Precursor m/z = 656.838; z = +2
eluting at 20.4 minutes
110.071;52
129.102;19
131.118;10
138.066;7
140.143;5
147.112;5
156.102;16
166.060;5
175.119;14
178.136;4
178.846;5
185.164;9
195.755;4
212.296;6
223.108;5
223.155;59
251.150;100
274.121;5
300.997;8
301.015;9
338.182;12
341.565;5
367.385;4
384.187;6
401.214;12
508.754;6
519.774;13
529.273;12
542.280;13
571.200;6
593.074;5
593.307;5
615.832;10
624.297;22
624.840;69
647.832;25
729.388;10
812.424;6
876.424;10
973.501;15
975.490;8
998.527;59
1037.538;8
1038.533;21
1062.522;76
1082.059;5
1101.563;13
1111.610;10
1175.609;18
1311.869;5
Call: HLSVM[+15.9949]K[+72.0211]GAPER
Estimated probability: 0.90
Calculated monoisotopic mass: 1311.6605 Da; Bond coverage: 8 of 10; Measured neutral mass: 1311.661 Da
Fragment assignments: 110.071 (imm(H)), 175.119 (y1), 223.155 (a2), 251.150 (b2), 338.182 (b3), 384.187 (y3-NH3), 401.214 (y3), 529.273 (y5), 624.840 (prec-CH4SO++), 647.832 (prec-H2O++), 729.388 (y6), 812.424 (y7-CH4SO), 876.424 (y7), 975.490 (y8), 998.527 (y9-CH4SO), 1062.522 (y9), 1111.610 (y10-CH4SO), 1175.609 (y10)

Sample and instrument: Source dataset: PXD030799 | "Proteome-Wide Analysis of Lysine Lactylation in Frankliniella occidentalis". organism=Frankliniella sp. BIOUG14947-G11. Whole thrips ground in liquid nitrogen, urea lysis, TCA precipitation, trypsin digestion, anti-L-lactyllysine antibody immunoaffinity enrichment; nanoLC reversed-phase C18, 60 min gradient, Orbitrap data-dependent MS/MS (HCD). Conditions of this sample: material: whole insect; extract: anti-lactyllysine immunoaffinity enrichment. Proteins were digested with trypsin. Fragmentation was carried out by HCD, with Q Exactive HF as the instrument.